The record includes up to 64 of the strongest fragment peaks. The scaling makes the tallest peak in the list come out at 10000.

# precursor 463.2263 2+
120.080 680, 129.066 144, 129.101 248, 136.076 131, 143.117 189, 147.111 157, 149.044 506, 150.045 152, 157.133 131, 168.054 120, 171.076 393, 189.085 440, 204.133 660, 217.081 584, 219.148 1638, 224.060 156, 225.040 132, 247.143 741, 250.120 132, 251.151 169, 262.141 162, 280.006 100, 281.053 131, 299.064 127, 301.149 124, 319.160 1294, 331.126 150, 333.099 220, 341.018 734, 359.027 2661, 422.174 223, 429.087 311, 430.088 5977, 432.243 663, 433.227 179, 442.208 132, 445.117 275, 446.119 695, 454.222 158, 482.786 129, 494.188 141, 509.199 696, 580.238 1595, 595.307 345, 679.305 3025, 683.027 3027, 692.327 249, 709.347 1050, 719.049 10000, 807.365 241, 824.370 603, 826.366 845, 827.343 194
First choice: VFVASC(+57.02)DK
Match confidence: 99%
Molecular formula: C40H64N10O13S | Theoretical neutral mass: 924.4375 Da | Error: +0.6 ppm | Share of listed intensity explained: 23% | Cleavages seen: 7 of 7 | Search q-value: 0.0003 | Source protein: Protein Rae1 (Rae1, Q9W2E7) | Location: 83-90 | Taxon: Drosophila melanogaster | Residues whose order the peaks leave open: none
Ions assigned:
120.080 680 = imm(F), 129.066 144 = ?, 129.101 248 = y1-H2O, 136.076 131 = ?, 143.117 189 = ?, 147.111 157 = y1, 149.044 506 = ?, 150.045 152 = ?, 157.133 131 = ?, 168.054 120 = ?, 171.076 393 = ?, 189.085 440 = ?, 204.133 660 = ?, 217.081 584 = ?, 219.148 1638 = a2, 224.060 156 = ?, 225.040 132 = ?, 247.143 741 = b2, 250.120 132 = ?, 251.151 169 = ?, 262.141 162 = y2, 280.006 100 = ?, 281.053 131 = ?, 299.064 127 = ?, 301.149 124 = ?, 319.160 1294 = ?, 331.126 150 = ?, 333.099 220 = ?, 341.018 734 = ?, 359.027 2661 = ?, 422.174 223 = y3, 429.087 311 = ?, 430.088 5977 = ?, 432.243 663 = ?, 433.227 179 = ?, 442.208 132 = ?, 445.117 275 = ?, 446.119 695 = ?, 454.222 158 = precursor-H2O++, 482.786 129 = ?, 494.188 141 = ?, 509.199 696 = y4, 580.238 1595 = y5, 595.307 345 = ?, 679.305 3025 = y6, 683.027 3027 = ?, 692.327 249 = ?, 709.347 1050 = ?, 719.049 10000 = ?, 807.365 241 = ?, 824.370 603 = ?, 826.366 845 = y7, 827.343 194 = ?

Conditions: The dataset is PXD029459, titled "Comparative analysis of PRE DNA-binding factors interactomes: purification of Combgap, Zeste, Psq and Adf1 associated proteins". Species sampled: Drosophila melanogaster. S2 nuclear extract immunoprecipitated with antibody-coupled protein A Sepharose, SDS elution, TCA precipitation, SDC reduction/alkylation, trypsin digestion, SDB-RPS StageTip cleanup; nanoLC C18 reverse phase, Orbitrap Fusion Lumos, DDA with HCD. Experimental condition: strain: S2 cells; material: nuclear extract; extract: immunoprecipitation eluate. Proteolysis: trypsin. Measurements were performed with Orbitrap Fusion Lumos as the instrument.